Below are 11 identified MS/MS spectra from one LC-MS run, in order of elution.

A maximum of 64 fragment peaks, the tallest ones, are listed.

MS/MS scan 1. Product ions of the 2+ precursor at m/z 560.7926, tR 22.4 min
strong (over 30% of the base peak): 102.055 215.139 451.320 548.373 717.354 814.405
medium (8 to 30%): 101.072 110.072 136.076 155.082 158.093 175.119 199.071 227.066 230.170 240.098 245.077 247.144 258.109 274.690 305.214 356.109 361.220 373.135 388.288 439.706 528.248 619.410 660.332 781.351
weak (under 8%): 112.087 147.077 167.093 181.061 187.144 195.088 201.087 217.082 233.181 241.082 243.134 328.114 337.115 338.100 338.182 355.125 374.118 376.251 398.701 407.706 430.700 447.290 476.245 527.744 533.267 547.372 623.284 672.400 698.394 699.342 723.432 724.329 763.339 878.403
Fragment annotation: 451.32 = y(1) +K(+304.21) | 548.37 = y(2) +P | 619.41 = y(3) +A | 245.08 = b(2) +ED | 374.12 = b(3) +E | 227.07 = b(2)-18 | 356.11 = b(3)-18 | 102.06 = a(1) | 217.08 = a(2) | 355.13 = internal-DEQ-18 | 373.14 = internal-DEQ | 101.07 = Q immonium | 305.21 = whole tag
Interpretation: EDEQAPK(+304.21)
Assignment confidence: 0.98
Matched intensity: 35%; Species: Homo sapiens; Neutral mass: 1119.571 Da

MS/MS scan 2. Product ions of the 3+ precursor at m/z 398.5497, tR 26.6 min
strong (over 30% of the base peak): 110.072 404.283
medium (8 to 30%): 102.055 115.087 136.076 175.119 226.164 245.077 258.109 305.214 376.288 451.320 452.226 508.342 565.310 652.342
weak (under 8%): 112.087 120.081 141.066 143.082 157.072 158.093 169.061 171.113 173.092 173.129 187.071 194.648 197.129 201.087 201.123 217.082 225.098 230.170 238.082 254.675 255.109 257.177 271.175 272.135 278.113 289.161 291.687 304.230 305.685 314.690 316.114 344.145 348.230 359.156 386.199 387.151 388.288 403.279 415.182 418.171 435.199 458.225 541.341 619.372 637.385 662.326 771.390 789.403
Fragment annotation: 451.32 = y(1) +K(+304.21) | 226.16 = y(1)(2+) | 508.34 = y(2) +G | 254.68 = y(2)(2+) | 637.39 = y(3) +E | 143.08 = b(2) +AA | 258.11 = b(3) +D | 387.15 = b(4) +E | 619.37 = y(3)-18 | 115.09 = a(2) | 359.16 = a(4) | 102.06 = E immonium | 305.21 = whole tag
Interpretation: AADEVAEGK(+304.21)
Assignment confidence: 0.99
Matched intensity: 24%; Species: Homo sapiens; Neutral mass: 1192.627 Da

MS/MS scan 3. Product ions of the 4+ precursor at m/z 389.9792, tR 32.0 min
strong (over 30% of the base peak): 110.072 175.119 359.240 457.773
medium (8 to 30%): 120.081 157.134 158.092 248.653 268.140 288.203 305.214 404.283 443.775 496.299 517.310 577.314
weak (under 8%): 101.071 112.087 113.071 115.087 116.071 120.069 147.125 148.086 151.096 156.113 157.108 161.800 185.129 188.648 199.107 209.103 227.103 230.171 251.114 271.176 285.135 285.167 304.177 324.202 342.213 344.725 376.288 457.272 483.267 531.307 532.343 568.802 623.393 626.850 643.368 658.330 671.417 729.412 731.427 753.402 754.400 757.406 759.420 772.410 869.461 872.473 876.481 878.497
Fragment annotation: 175.12 = y(1) +R | 288.20 = y(2) +L | 359.24 = y(3) +A | 496.30 = y(4) +H | 248.65 = y(4)(2+) | 643.37 = y(5) +F | 772.41 = y(6) +E | 869.46 = y(7) +P | 577.31 = y(9)(2+) +QR | 404.28 = b(1) +(+304.21)-V | 532.34 = b(2) +Q | 344.73 = b(3)(2+) +R | 457.77 = b(5)(2+) +PE | 531.31 = b(6)(2+) +F | 157.11 = y(1)-18 | 158.09 = y(1)-17 | 271.18 = y(2)-17 | 342.21 = y(3)-17 | 754.40 = y(6)-18 | 568.80 = y(9)-17(2+) | 671.42 = b(3)-17 | 376.29 = a(1) | 157.13 = internal-AL-28 | 185.13 = internal-AL | 199.11 = internal-PE-28 | 209.10 = internal-HA | 227.10 = internal-PE | 285.14 = internal-FH | 285.17 = internal-QR | 101.07 = Q immonium | 110.07 = H immonium | 112.09 = R-17 immonium | 120.08 = F immonium | 305.21 = whole tag
Interpretation: (+304.21)-VQRPEFHALR
Assignment confidence: 0.99
Matched intensity: 77%; Species: Homo sapiens; Neutral mass: 1555.888 Da

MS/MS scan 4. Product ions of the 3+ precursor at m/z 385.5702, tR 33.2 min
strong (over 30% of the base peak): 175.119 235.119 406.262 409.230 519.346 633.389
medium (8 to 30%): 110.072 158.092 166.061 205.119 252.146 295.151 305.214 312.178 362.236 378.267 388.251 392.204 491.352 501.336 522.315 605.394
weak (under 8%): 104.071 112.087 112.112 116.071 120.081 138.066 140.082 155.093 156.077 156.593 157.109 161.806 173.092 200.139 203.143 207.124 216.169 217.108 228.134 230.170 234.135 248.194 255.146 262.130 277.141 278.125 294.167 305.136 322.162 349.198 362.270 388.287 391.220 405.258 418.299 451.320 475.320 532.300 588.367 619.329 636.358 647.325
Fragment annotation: 175.12 = y(1) +R | 312.18 = y(2) +H | 156.59 = y(2)(2+) | 409.23 = y(3) +P | 205.12 = y(3)(2+) | 522.32 = y(4) +L | 636.36 = y(5) +N | 406.26 = b(1) +(+304.21)-T | 519.35 = b(2) +L | 633.39 = b(3) +N | 157.11 = y(1)-18 | 158.09 = y(1)-17 | 294.17 = y(2)-18 | 295.15 = y(2)-17 | 391.22 = y(3)-18 | 392.20 = y(3)-17 | 619.33 = y(5)-17 | 501.34 = b(2)-18 | 378.27 = a(1) | 491.35 = a(2) | 605.39 = a(3) | 200.14 = internal-LN-28 | 207.12 = internal-PH-28 | 228.13 = internal-LN | 235.12 = internal-PH | 110.07 = H immonium | 112.09 = R-17 immonium | 305.21 = whole tag
Interpretation: (+304.21)-TLNLPHR
Assignment confidence: 0.99
Matched intensity: 78%; Species: Homo sapiens; Neutral mass: 1153.689 Da

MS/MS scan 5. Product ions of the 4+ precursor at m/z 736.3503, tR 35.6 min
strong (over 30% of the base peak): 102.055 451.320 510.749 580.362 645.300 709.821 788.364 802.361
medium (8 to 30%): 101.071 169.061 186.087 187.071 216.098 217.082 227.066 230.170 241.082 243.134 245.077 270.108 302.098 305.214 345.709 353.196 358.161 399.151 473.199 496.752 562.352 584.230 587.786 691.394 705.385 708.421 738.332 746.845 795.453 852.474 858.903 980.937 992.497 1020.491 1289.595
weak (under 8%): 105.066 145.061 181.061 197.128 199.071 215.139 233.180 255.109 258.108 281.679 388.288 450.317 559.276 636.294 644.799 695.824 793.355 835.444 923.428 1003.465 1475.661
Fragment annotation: 451.32 = y(1) +K(+304.21) | 580.36 = y(2) +E | 708.42 = y(3) +Q | 795.45 = y(4) +S | 852.47 = y(5) +G | 705.39 = b(3) +(+304.21)-RED | 353.20 = b(3)(2+) | 1020.49 = b(6) +EGE | 510.75 = b(6)(2+) | 559.28 = b(7)(2+) +P | 587.79 = b(8)(2+) +G | 1289.60 = b(9) +D | 645.30 = b(9)(2+) | 709.82 = b(10)(2+) +E | 1475.66 = b(11) +G | 738.33 = b(11)(2+) | 802.36 = b(12)(2+) +Q | 858.90 = b(13)(2+) +L | 923.43 = b(14)(2+) +E | 980.94 = b(15)(2+) +D | 562.35 = y(2)-18 | 281.68 = y(2)-18(2+) | 691.39 = y(3)-17 | 345.71 = y(3)-18(2+) | 835.44 = y(5)-17 | 1003.47 = b(6)-17 | 636.29 = b(9)-18(2+) | 793.36 = b(12)-18(2+) | 992.50 = a(6) | 145.06 = internal-GS | 169.06 = internal-EG-18 | 186.09 = internal-GQ | 187.07 = internal-EG | 215.14 = internal-LE-28 | 216.10 = internal-SQ | 217.08 = internal-ED-28 | 227.07 = internal-ED-18 | 243.13 = internal-LE | 245.08 = internal-ED | 258.11 = internal-QE | 270.11 = internal-PGD | 302.10 = internal-DEG | 358.16 = internal-LED | 399.15 = internal-EPGD | 584.23 = internal-PGDEGQ | 101.07 = Q immonium | 102.06 = E immonium | 305.21 = whole tag
Interpretation: (+304.21)-REDEGEPGDEGQLEDEGSQEK(+304.21) at M+1
Assignment confidence: 0.99
Matched intensity: 85%; Species: Homo sapiens; Neutral mass: 2941.372 Da (M+1 peak)

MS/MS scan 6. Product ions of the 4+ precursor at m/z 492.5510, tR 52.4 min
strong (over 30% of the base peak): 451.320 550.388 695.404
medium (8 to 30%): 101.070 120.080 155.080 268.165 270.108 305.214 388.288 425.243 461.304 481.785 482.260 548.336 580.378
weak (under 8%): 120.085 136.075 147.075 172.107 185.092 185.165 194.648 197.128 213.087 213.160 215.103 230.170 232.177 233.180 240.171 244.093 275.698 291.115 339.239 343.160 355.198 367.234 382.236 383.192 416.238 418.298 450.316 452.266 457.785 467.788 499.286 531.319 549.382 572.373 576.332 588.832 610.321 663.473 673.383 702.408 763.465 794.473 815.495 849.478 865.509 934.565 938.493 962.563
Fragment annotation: 451.32 = y(1) +K(+304.21) | 550.39 = y(2) +V | 275.70 = y(2)(2+) | 663.47 = y(3) +L | 580.38 = b(2) +FK(+304.21) | 695.40 = b(3) +D | 849.48 = b(5) +PG | 425.24 = b(5)(2+) | 962.56 = b(6) +L | 481.79 = b(6)(2+) | 531.32 = b(7)(2+) +V | 588.83 = b(8)(2+) +D | 416.24 = b(5)-18(2+) | 934.57 = a(6) | 155.08 = internal-PG | 185.09 = internal-DP-28 | 185.17 = internal-LV-28 | 213.09 = internal-DP | 213.16 = internal-LV | 215.10 = internal-VD | 244.09 = internal-DQ | 268.17 = internal-PGL | 270.11 = internal-DPG | 343.16 = internal-VDQ | 367.23 = internal-PGLV | 383.19 = internal-DPGL | 482.26 = internal-PGLVD | 548.34 = internal-K(+304.21)D | 610.32 = internal-PGLVDQ | 702.41 = internal-K(+304.21)DPG | 101.07 = Q immonium | 120.08 = F immonium | 305.21 = whole tag
Interpretation: FK(+304.21)DPGLVDQLVK(+304.21)
Assignment confidence: 0.99
Matched intensity: 77%; Species: Homo sapiens; Neutral mass: 1966.175 Da

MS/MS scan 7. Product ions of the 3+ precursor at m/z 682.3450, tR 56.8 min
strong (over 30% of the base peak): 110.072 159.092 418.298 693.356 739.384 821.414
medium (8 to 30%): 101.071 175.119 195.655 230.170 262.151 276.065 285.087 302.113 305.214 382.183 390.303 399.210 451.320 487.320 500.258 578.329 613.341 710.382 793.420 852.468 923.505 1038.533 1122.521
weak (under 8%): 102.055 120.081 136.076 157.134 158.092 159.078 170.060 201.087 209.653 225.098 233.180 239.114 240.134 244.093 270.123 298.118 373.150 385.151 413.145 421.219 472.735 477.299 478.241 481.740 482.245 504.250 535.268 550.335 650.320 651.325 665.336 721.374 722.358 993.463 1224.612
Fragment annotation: 175.12 = y(1) +R | 262.15 = y(2) +S | 399.21 = y(3) +H | 500.26 = y(4) +T | 613.34 = y(5) +L | 739.38 = y(7) +GS(-18.01) | 852.47 = y(8) +L | 923.51 = y(9) +A | 1038.53 = y(10) +D | 1224.61 = y(11) +W | 418.30 = b(1) +(+304.21)-I | 578.33 = b(2) +C(+57.02) | 693.36 = b(3) +D | 821.41 = b(4) +Q | 1122.52 = b(6) +WD | 158.09 = y(1)-17 | 382.18 = y(3)-17 | 482.25 = y(4)-18 | 665.34 = y(6)-17 | 721.37 = y(7)-18 | 722.36 = y(7)-17 | 390.30 = a(1) | 550.34 = a(2) | 793.42 = a(4) | 225.10 = internal-HS | 239.11 = internal-TH | 240.13 = internal-LGS(-18.01) | 244.09 = internal-DQ | 276.07 = internal-C(+57.02)D | 302.11 = internal-WD | 373.15 = internal-WDA | 421.22 = internal-S(-18.01)LTH | 101.07 = Q immonium | 110.07 = H immonium | 159.09 = W immonium | 305.21 = whole tag
Interpretation: (+304.21)-IC(+57.02)DQWDALGS(-18.01)LTHSR
Assignment confidence: 0.90
Matched intensity: 81%; Species: Homo sapiens; Neutral mass: 2044.013 Da

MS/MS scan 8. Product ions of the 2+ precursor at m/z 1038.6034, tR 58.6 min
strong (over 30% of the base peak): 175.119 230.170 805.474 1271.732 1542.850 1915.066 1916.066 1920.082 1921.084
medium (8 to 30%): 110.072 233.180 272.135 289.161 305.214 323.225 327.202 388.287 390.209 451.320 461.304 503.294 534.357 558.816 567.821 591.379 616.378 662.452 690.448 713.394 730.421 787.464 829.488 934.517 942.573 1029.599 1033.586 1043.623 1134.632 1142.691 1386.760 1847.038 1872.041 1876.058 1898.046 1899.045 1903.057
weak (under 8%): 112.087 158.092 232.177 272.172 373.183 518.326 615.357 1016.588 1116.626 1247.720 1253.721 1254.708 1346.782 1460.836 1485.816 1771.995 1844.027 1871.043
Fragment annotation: 175.12 = y(1) +R | 289.16 = y(2) +N | 390.21 = y(3) +T | 503.29 = y(4) +L | 616.38 = y(5) +I | 730.42 = y(6) +N | 829.49 = y(7) +V | 942.57 = y(8) +I | 1043.62 = y(9) +T | 1142.69 = y(10) +V | 1271.73 = y(11) +E | 1386.76 = y(12) +D | 1485.82 = y(13) +V | 1542.85 = y(14) +G | 534.36 = b(2) +TK(+304.21) | 591.38 = b(3) +G | 690.45 = b(4) +V | 805.47 = b(5) +D | 934.52 = b(6) +E | 1033.59 = b(7) +V | 1134.63 = b(8) +T | 567.82 = b(8)(2+) | 1247.72 = b(9) +I | 1346.78 = b(10) +V | 1460.84 = b(11) +N | 787.46 = b(12)(2+) +I | 158.09 = y(1)-17 | 272.14 = y(2)-17 | 373.18 = y(3)-17 | 713.39 = y(6)-17 | 1253.72 = y(11)-18 | 1254.71 = y(11)-17 | 1116.63 = b(8)-18 | 558.82 = b(8)-18(2+) | 615.36 = b(9)-18(2+) | 662.45 = a(4) | 1029.60 = precursor-18(2+) | 327.20 = internal-IVN | 112.09 = R-17 immonium | 305.21 = whole tag
Interpretation: TK(+304.21)GVDEVTIVNILTNR
Assignment confidence: 0.99
Matched intensity: 56%; Species: Homo sapiens; Neutral mass: 2075.192 Da

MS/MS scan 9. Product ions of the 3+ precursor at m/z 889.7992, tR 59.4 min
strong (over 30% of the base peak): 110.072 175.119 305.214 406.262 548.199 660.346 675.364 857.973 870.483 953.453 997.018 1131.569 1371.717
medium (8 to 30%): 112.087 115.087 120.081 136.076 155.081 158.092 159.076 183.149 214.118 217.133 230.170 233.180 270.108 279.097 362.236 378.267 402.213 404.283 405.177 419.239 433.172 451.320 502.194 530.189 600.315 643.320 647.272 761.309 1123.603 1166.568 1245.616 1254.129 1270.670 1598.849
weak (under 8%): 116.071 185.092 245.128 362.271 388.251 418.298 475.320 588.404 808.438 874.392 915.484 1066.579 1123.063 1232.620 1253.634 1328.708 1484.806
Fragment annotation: 175.12 = y(1) +R | 419.24 = y(3) +PF | 660.35 = y(6) +PGS | 870.48 = y(8) +PI | 808.44 = y(15)(2+) | 857.97 = y(16)(2+) +V | 915.48 = y(17)(2+) +D | 997.02 = y(18)(2+) +Y | 1131.57 = y(21)(2+) +PGD | 406.26 = b(1) +(+304.21)-T | 675.36 = b(4) +PGD | 953.45 = b(6) +YD | 1166.57 = b(8) +VN | 158.09 = y(1)-17 | 402.21 = y(3)-17 | 245.13 = y(4)-17(2+) | 643.32 = y(6)-17 | 1066.58 = y(10)-17 | 1123.60 = y(11)-17 | 1270.67 = y(12)-17 | 1371.72 = y(13)-17 | 1484.81 = y(14)-17 | 1598.85 = y(15)-17 | 1123.06 = y(21)-17(2+) | 378.27 = a(1) | 475.32 = a(2) | 155.08 = internal-PG | 185.09 = internal-SP | 214.12 = internal-VN | 270.11 = internal-PGD | 279.10 = internal-DY | 433.17 = internal-PGDY | 548.20 = internal-PGDYD | 112.09 = R-17 immonium | 120.08 = F immonium | 136.08 = Y immonium | 305.21 = whole tag
Interpretation: (+304.21)-TPGDYDVNITFGGRPIPGSPFR
Assignment confidence: 0.90
Matched intensity: 76%; Species: Homo sapiens; Neutral mass: 2666.376 Da

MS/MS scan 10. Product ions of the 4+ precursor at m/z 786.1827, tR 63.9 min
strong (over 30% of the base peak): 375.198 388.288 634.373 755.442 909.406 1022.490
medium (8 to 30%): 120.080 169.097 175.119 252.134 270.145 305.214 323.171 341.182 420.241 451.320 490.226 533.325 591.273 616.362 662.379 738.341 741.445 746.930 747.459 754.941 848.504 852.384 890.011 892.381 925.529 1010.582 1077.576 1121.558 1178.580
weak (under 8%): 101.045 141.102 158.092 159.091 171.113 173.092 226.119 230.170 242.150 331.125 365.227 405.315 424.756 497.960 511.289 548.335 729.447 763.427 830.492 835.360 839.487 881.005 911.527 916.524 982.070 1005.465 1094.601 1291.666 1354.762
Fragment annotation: 175.12 = y(1) +R | 375.20 = y(3) +AE | 490.23 = y(4) +D | 591.27 = y(5) +T | 738.34 = y(6) +F | 852.38 = y(7) +N | 909.41 = y(8) +G | 1022.49 = y(9) +I | 1121.56 = y(10) +V | 1178.58 = y(11) +G | 1291.67 = y(12) +I | 420.24 = b(1) +(+304.21)-D | 533.33 = b(2) +I | 634.37 = b(3) +T | 747.46 = b(4) +L | 848.50 = b(5) +T | 1077.58 = b(7) +ND | 755.44 = b(8)(2+) +K(+304.21) | 839.49 = b(10)(2+) +PA | 890.01 = b(11)(2+) +T | 925.53 = b(12)(2+) +A | 982.07 = b(13)(2+) +I | 1010.58 = b(14)(2+) +G | 158.09 = y(1)-17 | 835.36 = y(7)-17 | 892.38 = y(8)-17 | 1005.47 = y(9)-17 | 616.36 = b(3)-18 | 729.45 = b(4)-18 | 830.49 = b(5)-18 | 746.93 = b(8)-17(2+) | 881.01 = b(11)-18(2+) | 916.52 = b(12)-18(2+) | 141.10 = internal-PA-28 | 169.10 = internal-PA | 171.11 = internal-IG | 173.09 = internal-AT | 242.15 = internal-AIG | 252.13 = internal-PAT-18 | 270.15 = internal-PAT | 331.13 = internal-TND | 341.18 = internal-PATA | 511.29 = internal-PATAIG | 548.34 = internal-DK(+304.21) | 662.38 = internal-NDK(+304.21) | 763.43 = internal-TNDK(+304.21) | 120.08 = F immonium | 305.21 = whole tag
Interpretation: (+304.21)-DITLTNDK(+304.21)PATAIGVIGNFTDAER at M+1
Assignment confidence: 0.99
Matched intensity: 86%; Species: Homo sapiens; Neutral mass: 3140.702 Da (M+1 peak)

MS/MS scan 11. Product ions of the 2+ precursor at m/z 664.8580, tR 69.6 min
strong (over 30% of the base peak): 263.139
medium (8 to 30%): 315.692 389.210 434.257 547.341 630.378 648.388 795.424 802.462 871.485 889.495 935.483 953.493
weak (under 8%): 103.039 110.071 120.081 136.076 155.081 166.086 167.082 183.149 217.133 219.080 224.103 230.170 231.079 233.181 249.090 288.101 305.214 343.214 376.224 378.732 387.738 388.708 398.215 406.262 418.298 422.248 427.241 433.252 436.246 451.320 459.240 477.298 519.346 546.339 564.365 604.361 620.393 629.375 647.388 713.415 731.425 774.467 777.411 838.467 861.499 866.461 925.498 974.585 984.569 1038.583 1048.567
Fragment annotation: 166.09 = y(1) +F | 263.14 = y(2) +P | 376.22 = y(3) +L | 434.26 = b(1) +(+304.21)-E | 547.34 = b(2) +L | 648.39 = b(3) +T | 795.42 = b(4) +M(+15.99) | 866.46 = b(5) +A | 953.49 = b(6) +S | 630.38 = b(3)-18 | 731.43 = b(4)-64 | 777.41 = b(4)-18 | 802.46 = b(5)-64 | 889.50 = b(6)-64 | 935.48 = b(6)-18 | 1048.57 = b(7)-18 | 406.26 = a(1) | 519.35 = a(2) | 620.39 = a(3) | 838.47 = a(5) | 925.50 = a(6) | 219.08 = internal-M(+15.99)A | 231.08 = internal-TM(+15.99)-18 | 249.09 = internal-TM(+15.99) | 120.08 = F immonium | 305.21 = whole tag
Interpretation: (+304.21)-ELTM(+15.99)ASLPF
Assignment confidence: 0.99
Matched intensity: 71%; Species: Homo sapiens; Neutral mass: 1327.701 Da

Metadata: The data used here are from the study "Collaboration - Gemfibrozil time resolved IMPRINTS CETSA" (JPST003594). Species of origin: Homo sapiens. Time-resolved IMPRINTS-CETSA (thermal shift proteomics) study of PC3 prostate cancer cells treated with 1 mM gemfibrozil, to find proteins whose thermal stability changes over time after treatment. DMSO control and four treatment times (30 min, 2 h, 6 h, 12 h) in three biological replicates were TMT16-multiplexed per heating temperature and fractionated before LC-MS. Sample details: strain: PC3; fraction: 12. Proteins were digested with trypsin. Fragmentation was carried out by HCD, with Q Exactive as the instrument.